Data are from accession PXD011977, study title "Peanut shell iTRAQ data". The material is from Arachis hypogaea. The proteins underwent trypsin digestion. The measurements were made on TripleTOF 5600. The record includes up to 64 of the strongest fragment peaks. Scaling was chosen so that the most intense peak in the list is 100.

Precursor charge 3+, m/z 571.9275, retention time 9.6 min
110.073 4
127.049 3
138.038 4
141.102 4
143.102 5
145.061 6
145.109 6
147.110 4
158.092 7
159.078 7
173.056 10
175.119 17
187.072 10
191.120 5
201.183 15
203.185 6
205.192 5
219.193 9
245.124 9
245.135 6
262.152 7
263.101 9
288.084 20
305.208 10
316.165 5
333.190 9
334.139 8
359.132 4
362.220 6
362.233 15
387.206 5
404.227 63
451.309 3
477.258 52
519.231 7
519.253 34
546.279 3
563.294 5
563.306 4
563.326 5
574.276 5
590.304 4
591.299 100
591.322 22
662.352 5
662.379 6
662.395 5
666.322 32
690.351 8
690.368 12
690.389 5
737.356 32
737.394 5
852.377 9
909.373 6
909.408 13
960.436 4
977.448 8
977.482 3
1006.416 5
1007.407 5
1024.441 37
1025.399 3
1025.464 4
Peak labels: 175.119 is y1; 262.152 is y2; 333.190 is y3; 404.227 is y4; 519.253 is y5; 666.322 is y6; 737.356 is y7; 852.377 is y8; 909.408 is y9; 1024.441 is y10; 362.233 is b1; 477.258 is b2; 591.299 is b3; 690.368 is b4; 977.448 is b7; 158.092 is y1-NH3; 245.124 is y2-NH3; 316.165 is y3-NH3; 387.206 is y4-NH3; 1006.416 is y10-H2O; 1007.407 is y10-NH3; 574.276 is b3-NH3; 960.436 is b7-NH3; 563.306 is a3; 662.379 is a4; 145.061 is N(deam)G-CO internal; 159.078 is AS internal; 173.056 is N(deam)G internal; 187.072 is DA internal; 263.101 is FD internal; 288.084 is N(deam)GD internal; 334.139 is DAF internal; 305.208 is intact tag
Rank 1: (itraq8)-GDNVN(deam)GDAFDAASR
ID confidence: 98%
Could also be: none found
PTMs: an iTRAQ 8-plex tag on the N-terminus and deamidation on N5
Error: -17.6 ppm
Bond coverage: 13 of 13
Observed mass: 1712.761 Da
Order not fixed by the main ion series: none